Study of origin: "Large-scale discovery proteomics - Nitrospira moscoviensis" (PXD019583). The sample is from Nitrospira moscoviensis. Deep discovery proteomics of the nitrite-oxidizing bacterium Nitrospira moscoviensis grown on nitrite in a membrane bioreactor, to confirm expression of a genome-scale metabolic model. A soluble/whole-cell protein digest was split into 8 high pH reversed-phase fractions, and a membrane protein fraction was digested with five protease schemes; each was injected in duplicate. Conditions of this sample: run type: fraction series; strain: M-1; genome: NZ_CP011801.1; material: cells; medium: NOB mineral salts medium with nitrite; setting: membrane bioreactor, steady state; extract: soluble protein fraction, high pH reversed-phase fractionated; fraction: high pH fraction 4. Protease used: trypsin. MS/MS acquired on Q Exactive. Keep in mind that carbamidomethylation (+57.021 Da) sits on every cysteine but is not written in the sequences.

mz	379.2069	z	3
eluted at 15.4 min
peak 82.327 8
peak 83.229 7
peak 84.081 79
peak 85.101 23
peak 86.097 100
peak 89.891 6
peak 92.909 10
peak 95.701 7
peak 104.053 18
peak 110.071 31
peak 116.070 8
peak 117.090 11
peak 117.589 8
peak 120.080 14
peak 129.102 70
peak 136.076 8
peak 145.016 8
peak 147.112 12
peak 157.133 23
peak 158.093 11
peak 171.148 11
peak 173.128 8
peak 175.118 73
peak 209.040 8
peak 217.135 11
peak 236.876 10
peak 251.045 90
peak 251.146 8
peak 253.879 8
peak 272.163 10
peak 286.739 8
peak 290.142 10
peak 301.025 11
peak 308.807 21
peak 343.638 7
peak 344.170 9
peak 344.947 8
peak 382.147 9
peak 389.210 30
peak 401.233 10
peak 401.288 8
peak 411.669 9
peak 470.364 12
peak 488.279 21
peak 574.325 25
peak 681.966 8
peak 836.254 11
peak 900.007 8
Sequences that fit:
#1 KLGM[+15.9949]TTVVDR	0.90
Mods: oxidation on M4; Molecular formula: C47H86N14O16S; Explained intensity: 37%; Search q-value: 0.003; From protein: D-arabinose 5-phosphate isomerase (kdsD, A0A0K2GFH1); Location: 249-258; Species: Nitrospira moscoviensis; Observed mass: 1134.599 Da; Residues whose order the peaks leave open: K1-T6
Fragment ions: 86.097 Imm-L/I, 84.081 Imm-K-NH3, 175.118 y1+, 389.210 y3+, 488.279 y4+, 104.053 Imm-M, 158.093 y1-NH3+, 290.142 y2+